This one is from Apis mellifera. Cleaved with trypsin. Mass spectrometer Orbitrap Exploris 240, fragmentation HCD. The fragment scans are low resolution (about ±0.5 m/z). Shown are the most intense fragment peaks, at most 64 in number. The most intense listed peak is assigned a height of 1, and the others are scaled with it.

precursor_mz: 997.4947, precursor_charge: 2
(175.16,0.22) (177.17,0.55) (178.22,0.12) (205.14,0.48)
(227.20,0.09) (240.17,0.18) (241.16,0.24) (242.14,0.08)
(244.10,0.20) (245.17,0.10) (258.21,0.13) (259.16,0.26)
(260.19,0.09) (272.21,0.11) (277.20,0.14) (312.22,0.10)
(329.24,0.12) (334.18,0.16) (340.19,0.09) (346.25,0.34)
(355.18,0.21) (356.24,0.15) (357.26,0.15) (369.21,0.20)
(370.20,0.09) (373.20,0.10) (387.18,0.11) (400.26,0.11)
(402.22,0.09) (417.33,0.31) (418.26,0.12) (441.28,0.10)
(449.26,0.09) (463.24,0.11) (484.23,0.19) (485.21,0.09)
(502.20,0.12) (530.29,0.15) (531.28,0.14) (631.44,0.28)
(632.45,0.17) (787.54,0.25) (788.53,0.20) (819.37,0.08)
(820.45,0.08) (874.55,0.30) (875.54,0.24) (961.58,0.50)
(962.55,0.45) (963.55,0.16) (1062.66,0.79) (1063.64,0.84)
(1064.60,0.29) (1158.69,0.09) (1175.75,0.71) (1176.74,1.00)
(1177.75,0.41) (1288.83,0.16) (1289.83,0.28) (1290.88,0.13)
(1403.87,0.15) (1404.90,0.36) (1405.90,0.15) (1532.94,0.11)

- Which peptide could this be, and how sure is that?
  GFEEQDILTSSGVTLAGNR
Confidence in the match: 99%

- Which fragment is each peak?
  y(1) at 175.16, a(2) at 177.17, b(2) at 205.14, y(2)-NH3 at 272.21, y(3)-NH3 at 329.24, b(3) at 334.18, y(3) at 346.25, y(4)-NH3 at 400.26, y(4) at 417.33, y(4) M+1 at 418.26, b(4) at 463.24, y(5) at 530.29, y(6) at 631.44, y(8) at 787.54, b(7) at 819.37, y(9) at 874.55, y(10) at 961.58, y(11) at 1062.66, y(12)-NH3 at 1158.69, y(12) at 1175.75, y(13) at 1288.83, y(14) at 1403.87